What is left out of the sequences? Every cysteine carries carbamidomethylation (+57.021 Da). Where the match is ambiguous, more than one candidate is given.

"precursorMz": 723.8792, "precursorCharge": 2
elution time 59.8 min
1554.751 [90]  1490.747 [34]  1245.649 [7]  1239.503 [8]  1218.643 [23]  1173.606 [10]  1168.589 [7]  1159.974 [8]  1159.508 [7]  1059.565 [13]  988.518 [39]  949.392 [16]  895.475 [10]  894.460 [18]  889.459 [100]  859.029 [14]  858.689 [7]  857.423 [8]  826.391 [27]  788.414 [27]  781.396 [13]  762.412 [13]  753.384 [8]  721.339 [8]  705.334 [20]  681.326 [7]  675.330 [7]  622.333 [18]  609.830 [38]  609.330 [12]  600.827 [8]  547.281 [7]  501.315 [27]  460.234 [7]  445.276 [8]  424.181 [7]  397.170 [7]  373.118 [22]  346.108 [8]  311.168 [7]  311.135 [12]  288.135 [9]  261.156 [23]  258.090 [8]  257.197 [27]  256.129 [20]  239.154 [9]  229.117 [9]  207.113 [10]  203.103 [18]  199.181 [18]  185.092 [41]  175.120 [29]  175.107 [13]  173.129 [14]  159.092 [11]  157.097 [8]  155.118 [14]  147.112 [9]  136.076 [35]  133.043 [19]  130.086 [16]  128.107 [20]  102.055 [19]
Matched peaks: 147.112 = y1; 261.156 = y3; 445.276 = y5; 675.330 = y7; 788.414 = y8; 889.459 = y9; 988.518 = y10; 1059.565 = y11; 1173.606 = y12; 203.103 = b2; 130.086 = y1-NH3; 185.092 = b2-H2O; 256.129 = b3-H2O; 1168.589 = b12-H2O; 175.107 = a2
Rank 1: TTANAVTLDDALGGK (highly likely, 90%)
Modified residues: none | Mass error: +5.3 ppm | Intensity explained: 31% | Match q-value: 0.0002 | From protein: Cytosol aminopeptidase (loopin-1, Q7K2S9) | Protein positions: 58-72 | Residues whose order the peaks leave open: A11-L12

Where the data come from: Organism of origin: Drosophila melanogaster. Proteolysis: trypsin. The mass spectrometer was Q Exactive.